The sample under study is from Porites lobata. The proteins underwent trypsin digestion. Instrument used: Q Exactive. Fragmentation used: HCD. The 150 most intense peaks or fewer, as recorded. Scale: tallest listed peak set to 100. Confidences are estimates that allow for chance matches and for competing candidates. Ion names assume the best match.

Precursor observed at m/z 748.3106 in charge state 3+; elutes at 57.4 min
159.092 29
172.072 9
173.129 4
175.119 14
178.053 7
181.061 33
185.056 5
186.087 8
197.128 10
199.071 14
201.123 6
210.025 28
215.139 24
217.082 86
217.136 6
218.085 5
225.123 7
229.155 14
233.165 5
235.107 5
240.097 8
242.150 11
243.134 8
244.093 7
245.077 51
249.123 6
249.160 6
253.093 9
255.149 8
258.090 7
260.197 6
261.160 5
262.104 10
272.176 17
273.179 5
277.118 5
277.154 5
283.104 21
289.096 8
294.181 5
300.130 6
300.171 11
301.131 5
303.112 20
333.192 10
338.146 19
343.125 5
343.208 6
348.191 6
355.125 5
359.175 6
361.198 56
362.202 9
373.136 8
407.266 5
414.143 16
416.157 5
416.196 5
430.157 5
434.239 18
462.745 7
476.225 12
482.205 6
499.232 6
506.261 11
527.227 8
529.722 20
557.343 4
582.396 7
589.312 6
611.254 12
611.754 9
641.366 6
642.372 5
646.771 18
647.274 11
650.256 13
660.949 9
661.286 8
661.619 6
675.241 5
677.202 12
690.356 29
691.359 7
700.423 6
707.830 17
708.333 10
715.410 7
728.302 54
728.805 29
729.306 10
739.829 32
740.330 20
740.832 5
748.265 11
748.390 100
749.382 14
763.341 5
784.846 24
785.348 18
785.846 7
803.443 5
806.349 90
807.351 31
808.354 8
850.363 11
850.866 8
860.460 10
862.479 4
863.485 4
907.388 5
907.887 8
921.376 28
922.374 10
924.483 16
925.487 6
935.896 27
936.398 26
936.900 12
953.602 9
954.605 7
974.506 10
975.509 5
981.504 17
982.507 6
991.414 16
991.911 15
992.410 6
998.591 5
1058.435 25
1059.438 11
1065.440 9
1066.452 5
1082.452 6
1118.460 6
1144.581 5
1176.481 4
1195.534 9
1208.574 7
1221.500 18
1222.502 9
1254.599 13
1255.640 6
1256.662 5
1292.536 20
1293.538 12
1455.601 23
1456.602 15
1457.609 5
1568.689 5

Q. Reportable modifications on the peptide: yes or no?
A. Yes, it has carbamidomethylation on C14.

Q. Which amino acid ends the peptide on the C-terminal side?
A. Lysine, written K.

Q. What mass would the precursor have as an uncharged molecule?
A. 2241.910 Da, the result of (m/z minus 1.00728) times 3.

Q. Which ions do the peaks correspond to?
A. 159.09 imm(W), 172.07 int GN, 186.09 int QG, 217.08 a(2), 218.09 a(2) 13C, 235.11 int YA, 245.08 b(2), 249.16 int IY-CO, 253.09 int HD, 258.09 int PC(cam), 277.15 int IY, 300.13 int QGN, 301.13 int YH, 303.11 int GNM, 333.19 y(2), 348.19 int IYA, 355.13 b(3)-H2O, 359.18 int NMI, 373.14 b(3), 416.16 int YHD, 416.20 int GNMI, 430.16 b(4), 434.24 y(3), 529.72 y(8)^2+, 611.25 y(9)^2+, 611.75 y(9)^2+ 13C, 646.77 y(10)^2+, 647.27 y(10)^2+ 13C, 675.24 b(6), 728.30 y(11)^2+, 728.81 y(11)^2+ 13C, 729.31 y(11)^2+ 13C2, 784.85 y(12)^2+, 785.35 y(12)^2+ 13C, 785.85 y(12)^2+ 13C2, 806.35 y(6), 807.35 y(6) 13C, 808.35 y(6) 13C2, 850.36 y(13)^2+, 850.87 y(13)^2+ 13C, 907.39 y(14)^2+, 907.89 y(14)^2+ 13C, 921.38 y(7), 922.37 y(7) 13C, 935.90 y(15)^2+, 936.40 y(15)^2+ 13C, 936.90 y(15)^2+ 13C2, 991.41 y(16)-NH3^2+, 991.91 y(16)-NH3^2+ 13C, 992.41 y(16)-NH3^2+ 13C2, 1058.44 y(8), 1059.44 y(8) 13C, 1221.50 y(9), 1222.50 y(9) 13C, 1292.54 y(10), 1293.54 y(10) 13C, 1455.60 y(11), 1456.60 y(11) 13C, 1457.61 y(11) 13C2, 1568.69 y(12)

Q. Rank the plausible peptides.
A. DEQGNMIYAYHDPC(cam)DTWK (very high)
Looks chimeric with: QC(cam)SM(ox)NGITLDWR, 2+, precursor 748.84. Ions: 175.12 y(1), 289.10 b(2), 361.20 y(2), 476.23 y(3), 589.31 y(4), 690.36 y(5), 803.44 y(6), 860.46 y(7), 974.51 y(8), 1208.57 y(10)